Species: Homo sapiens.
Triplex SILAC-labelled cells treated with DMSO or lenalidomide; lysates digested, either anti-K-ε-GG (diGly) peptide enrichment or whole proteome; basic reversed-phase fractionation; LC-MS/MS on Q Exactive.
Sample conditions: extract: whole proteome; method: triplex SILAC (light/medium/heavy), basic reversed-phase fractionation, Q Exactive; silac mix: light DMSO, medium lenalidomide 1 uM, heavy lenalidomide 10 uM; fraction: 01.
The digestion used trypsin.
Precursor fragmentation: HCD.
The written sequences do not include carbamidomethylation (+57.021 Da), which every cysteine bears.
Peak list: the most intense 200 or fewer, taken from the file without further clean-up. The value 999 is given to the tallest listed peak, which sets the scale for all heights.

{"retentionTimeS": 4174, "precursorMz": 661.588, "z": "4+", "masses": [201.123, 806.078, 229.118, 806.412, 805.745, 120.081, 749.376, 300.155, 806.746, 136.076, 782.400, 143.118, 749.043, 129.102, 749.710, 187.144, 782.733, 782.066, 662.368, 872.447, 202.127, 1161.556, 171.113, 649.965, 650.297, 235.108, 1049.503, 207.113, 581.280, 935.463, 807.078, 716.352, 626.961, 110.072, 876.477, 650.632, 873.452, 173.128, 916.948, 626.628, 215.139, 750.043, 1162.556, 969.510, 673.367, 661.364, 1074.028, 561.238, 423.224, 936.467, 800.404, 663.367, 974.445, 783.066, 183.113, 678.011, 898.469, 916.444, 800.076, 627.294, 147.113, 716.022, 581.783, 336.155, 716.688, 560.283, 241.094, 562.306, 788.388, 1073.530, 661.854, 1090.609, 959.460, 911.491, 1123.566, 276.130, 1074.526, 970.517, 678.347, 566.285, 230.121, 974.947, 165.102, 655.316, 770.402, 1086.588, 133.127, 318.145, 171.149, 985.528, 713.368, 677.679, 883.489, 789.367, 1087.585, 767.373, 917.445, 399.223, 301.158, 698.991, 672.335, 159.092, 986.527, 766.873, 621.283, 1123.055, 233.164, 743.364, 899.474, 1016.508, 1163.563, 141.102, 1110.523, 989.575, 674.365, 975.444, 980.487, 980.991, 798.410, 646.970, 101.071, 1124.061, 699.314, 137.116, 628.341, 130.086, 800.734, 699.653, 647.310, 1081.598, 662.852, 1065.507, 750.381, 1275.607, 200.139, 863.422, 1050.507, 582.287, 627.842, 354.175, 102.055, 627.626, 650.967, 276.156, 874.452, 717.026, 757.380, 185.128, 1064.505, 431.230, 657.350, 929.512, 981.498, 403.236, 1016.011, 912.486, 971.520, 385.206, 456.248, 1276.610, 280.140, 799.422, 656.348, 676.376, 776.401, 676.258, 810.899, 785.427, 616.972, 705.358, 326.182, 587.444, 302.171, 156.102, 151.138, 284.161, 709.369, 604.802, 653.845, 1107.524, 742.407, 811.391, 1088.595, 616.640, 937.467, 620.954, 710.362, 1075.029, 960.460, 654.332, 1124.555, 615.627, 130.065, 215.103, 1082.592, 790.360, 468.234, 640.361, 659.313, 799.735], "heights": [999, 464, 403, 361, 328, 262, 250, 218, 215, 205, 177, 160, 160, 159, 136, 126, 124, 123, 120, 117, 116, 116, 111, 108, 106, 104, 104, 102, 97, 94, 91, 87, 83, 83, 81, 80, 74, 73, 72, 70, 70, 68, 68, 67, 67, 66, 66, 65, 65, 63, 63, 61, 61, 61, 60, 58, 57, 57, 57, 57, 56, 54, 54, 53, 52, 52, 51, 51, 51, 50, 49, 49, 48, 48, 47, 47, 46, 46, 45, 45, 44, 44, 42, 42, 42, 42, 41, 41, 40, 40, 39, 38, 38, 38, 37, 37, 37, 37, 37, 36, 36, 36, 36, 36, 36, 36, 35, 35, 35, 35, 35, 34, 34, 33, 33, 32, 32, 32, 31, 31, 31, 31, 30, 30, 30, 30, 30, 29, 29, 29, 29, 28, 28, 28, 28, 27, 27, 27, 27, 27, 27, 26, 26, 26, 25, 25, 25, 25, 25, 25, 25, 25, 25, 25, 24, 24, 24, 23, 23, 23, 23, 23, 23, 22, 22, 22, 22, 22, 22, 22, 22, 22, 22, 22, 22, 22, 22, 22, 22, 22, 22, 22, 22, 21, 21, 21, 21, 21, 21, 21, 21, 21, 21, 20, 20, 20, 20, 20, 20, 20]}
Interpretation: DLAVVDAKDAIKENPEFDLHFEK (confidence 99%)
Elemental formula: C119H183N29O39 | Theoretical neutral mass: 2642.3228 Da | Cleavages seen: 18 of 22 | Protein's organism: Homo sapiens
Peak identities: y_1 +K 147.113, y_2 +E 276.156, y_3 +F 423.224, y_4 +H 560.283, y_5 +L 673.367, y_6 +D 788.388, y_7 +F 935.463, y_7²⁺ 468.234, y_8 +E 1064.505, y_9 +P 1161.556, y_9²⁺ 581.280, y_10 +N 1275.607, y_12²⁺ +KE 766.873, y_15²⁺ +DAI 916.444, y_16²⁺ +K 980.487, y_17²⁺ +A 1016.011, y_17³⁺ 677.679, y_18²⁺ +D 1073.530, y_18³⁺ 716.022, y_19²⁺ +V 1123.055, y_19³⁺ 749.043, y_20³⁺ +V 782.066, y_21³⁺ +A 805.745, b_2 +DL 229.118, b_3 +A 300.155, b_4 +V 399.223, y_1-H2O 129.102, y_1-NH3 130.086, a_2 201.123, internal AV-CO 143.118, internal AV 171.113, internal LA 185.128, internal AK 200.139, internal VD 215.103, internal AVVD 385.206, immonium E 102.055, immonium H 110.072, immonium F 120.081, a_2 13C 202.127, b_2 13C 230.121, b_3 13C 301.158, y_9²⁺ 13C 581.783, y_9²⁺ 13C2 582.287, y_5 13C 674.365, y_17³⁺ 13C 678.011, y_17³⁺ 13C2 678.347, y_18³⁺ 13C 716.352, y_18³⁺ 13C2 716.688, y_18³⁺ 13C3 717.026, y_19³⁺ 13C 749.376, y_19³⁺ 13C2 749.710, y_19³⁺ 13C3 750.043, y_12²⁺ 13C 767.373, y_20³⁺ 13C 782.400, y_20³⁺ 13C2 782.733, y_20³⁺ 13C3 783.066, y_21³⁺ 13C 806.078, y_21³⁺ 13C2 806.412, y_21³⁺ 13C3 806.746, y_15²⁺ 13C 916.948, y_15²⁺ 13C2 917.445, y_7 13C 936.467, y_7 13C2 937.467, y_16²⁺ 13C 980.991, y_16²⁺ 13C2 981.498, y_17²⁺ 13C 1016.508, y_8 13C 1065.507, y_18²⁺ 13C 1074.028, y_18²⁺ 13C2 1074.526, y_18²⁺ 13C3 1075.029, y_19²⁺ 13C 1123.566, y_19²⁺ 13C2 1124.061, y_19²⁺ 13C3 1124.555, y_9 13C 1162.556, y_9 13C2 1163.563, y_10 13C 1276.610